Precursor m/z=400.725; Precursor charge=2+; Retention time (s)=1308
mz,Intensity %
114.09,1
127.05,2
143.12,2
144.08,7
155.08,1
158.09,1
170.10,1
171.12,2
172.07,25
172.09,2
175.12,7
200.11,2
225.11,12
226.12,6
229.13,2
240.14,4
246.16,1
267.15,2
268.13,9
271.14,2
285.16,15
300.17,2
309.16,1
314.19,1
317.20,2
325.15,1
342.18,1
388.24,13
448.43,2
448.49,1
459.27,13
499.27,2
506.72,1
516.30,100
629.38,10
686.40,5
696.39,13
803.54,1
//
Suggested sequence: NGLGAAAAR
Confidence: 99%
Other contenders: none found
Modified residues: none; Explained intensity: 82%; Backbone bonds with an ion: 8 of 8; From protein: Ubiquitin carboxyl-terminal hydrolase MINDY-2 (MINDY2, Q8NBR6); Residues the ladder does not order: none
Fragment matches: 143.12 -> internal-GL-28 | 144.08 -> a2 | 158.09 -> y1-17 | 171.12 -> internal-GL | 172.07 -> b2 | 175.12 -> y1 | 200.11 -> internal-GAA | 229.13 -> y2-17 | 246.16 -> y2 | 267.15 -> b3-18 | 268.13 -> b3-17 | 271.14 -> internal-GAAA | 285.16 -> b3 | 300.17 -> y3-17 | 314.19 -> a4 | 317.20 -> y3 | 325.15 -> b4-17 | 342.18 -> b4 | 388.24 -> y4 | 459.27 -> y5 | 499.27 -> y6-17 | 516.30 -> y6 | 629.38 -> y7 | 686.40 -> y8

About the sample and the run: The origin of the sample is Homo sapiens. Fragmented by HCD.